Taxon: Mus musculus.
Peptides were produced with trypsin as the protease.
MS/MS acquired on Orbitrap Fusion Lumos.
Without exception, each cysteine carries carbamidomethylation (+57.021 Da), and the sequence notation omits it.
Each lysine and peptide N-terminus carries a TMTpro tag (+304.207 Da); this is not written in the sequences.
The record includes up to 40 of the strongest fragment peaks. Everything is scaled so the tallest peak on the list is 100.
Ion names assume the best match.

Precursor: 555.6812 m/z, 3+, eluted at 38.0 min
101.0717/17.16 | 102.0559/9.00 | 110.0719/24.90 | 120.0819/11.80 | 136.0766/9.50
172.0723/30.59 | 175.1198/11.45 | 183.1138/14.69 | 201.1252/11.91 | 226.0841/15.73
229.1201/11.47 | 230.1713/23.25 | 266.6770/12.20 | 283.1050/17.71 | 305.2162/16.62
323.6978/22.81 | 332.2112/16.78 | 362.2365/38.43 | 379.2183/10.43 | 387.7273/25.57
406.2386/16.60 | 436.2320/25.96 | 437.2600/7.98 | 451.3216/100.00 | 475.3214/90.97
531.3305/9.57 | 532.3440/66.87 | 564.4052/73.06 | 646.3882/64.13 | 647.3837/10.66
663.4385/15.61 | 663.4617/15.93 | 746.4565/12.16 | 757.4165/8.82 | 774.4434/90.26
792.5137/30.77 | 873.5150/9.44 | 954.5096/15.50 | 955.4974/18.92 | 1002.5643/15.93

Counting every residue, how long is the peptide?
10 residues.

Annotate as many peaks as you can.
101.07 [imm Q], 102.06 [imm E], 172.07 [GN internal], 201.13 [VE-28 internal], 229.12 [VE internal], 305.22 [whole tag], 362.24 [b1], 451.32 [y1], 475.32 [b2], 532.34 [b3], 564.41 [y2], 646.39 [b4], 757.42 [b5-17], 774.44 [b5], 792.51 [y4], 873.52 [b6], 1002.56 [b7]

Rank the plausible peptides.
GLGNQVEVLK, 0.99

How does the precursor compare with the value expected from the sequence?
The calculated m/z equals 555.6779; accordingly, the error equals +6.0 ppm.

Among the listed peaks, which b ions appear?
b1, b2, b3, b4, b5, b6 and b7.

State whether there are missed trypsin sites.
No site was missed.